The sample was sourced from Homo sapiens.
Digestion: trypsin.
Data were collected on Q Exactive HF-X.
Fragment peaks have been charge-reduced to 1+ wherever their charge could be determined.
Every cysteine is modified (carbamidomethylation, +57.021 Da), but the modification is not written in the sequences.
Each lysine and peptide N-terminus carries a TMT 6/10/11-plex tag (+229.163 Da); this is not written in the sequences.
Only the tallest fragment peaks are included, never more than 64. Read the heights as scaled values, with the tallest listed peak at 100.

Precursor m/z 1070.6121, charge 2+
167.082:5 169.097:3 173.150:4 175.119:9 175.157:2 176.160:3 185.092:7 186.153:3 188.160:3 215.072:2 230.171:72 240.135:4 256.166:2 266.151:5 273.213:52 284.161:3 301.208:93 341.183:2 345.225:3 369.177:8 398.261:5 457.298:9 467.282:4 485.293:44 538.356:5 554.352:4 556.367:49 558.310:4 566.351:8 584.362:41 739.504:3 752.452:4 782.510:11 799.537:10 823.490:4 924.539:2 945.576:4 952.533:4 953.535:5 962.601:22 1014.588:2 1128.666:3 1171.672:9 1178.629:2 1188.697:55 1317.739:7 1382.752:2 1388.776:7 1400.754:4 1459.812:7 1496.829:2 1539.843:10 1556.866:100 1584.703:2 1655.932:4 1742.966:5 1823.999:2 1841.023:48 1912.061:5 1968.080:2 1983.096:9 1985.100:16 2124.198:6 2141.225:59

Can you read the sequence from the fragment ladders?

With a charge of 2+, the precursor at m/z 1070.6121 amounts to 2139.210 Da as a neutral molecule.

y-ion series, C-terminus onward, starting at 19.018 (water plus a proton):
y1 175.119: +156.101 = R
y3 345.225: +170.106 = a gap that may be A + V, or G + L/I (this step gives no order)
y5 799.537: +454.312 = a gap that may be K(+229.16) + P (this step gives no order)
y6 962.601: +163.064 = Y
y8 1188.697: +226.096 = a gap that may be E + P (this step gives no order)
y9 1317.739: +129.042 = E
y10 1388.776: +71.037 = A
y11 1459.812: +71.036 = A
y12 1556.866: +97.054 = P
y13 1655.932: +99.066 = V
y14 1742.966: +87.034 = S
Last y ion to MH+: 397.25 = a gap that may be A + P, after taking off the terminal +229.16 (this step gives no order)

For the b series, read from the N-terminus and start from a proton (1.007):
b1 301.208: +300.201 = A with the terminal +229.16
b2 398.261: +97.053 = P
b3 485.293: +87.032 = S
b4 584.362: +99.069 = V
b6 752.452: +168.090 = a gap that may be A + P (this step gives no order)
b7 823.490: +71.038 = A
b8 952.533: +129.043 = E
b10 1178.629: +226.096 = a gap that may be E + P (this step gives no order)

These steps get as far as APSVPAAE<gap 226.096>Y<gap 454.312><gap 170.106>R, leaving the gaps open.

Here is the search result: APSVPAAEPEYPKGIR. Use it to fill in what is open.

226.096: PE, 226.095 by calculation
454.312: PK(tmt), 454.311 by calculation
170.106: GI, 170.106 by calculation
Whole peptide: calculated 2139.209 Da, measured 2139.210.

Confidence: secure
Matched peaks: 175.119 = y1, 345.225 = y3, 799.537 = y5, 962.601 = y6, 1188.697 = y8, 1317.739 = y9, 1388.776 = y10, 1459.812 = y11, 1556.866 = y12, 1655.932 = y13, 1742.966 = y14, 301.208 = b1, 398.261 = b2, 485.293 = b3, 584.362 = b4, 752.452 = b6, 823.490 = b7, 952.533 = b8, 1178.629 = b10, 782.510 = y5-NH3, 945.576 = y6-NH3, 1171.672 = y8-NH3, 1539.843 = y12-NH3, 467.282 = b3-H2O, 566.351 = b4-H2O, 273.213 = a1, 457.298 = a3, 556.367 = a4, 924.539 = a8, 167.082 = PS-H2O internal, 169.097 = PA internal, 185.092 = PS internal, 240.135 = PAA internal, 266.151 = PSV-H2O internal, 284.161 = PSV internal, 369.177 = PAAE internal, 230.171 = cleaved tag, 953.535 = b8 isotope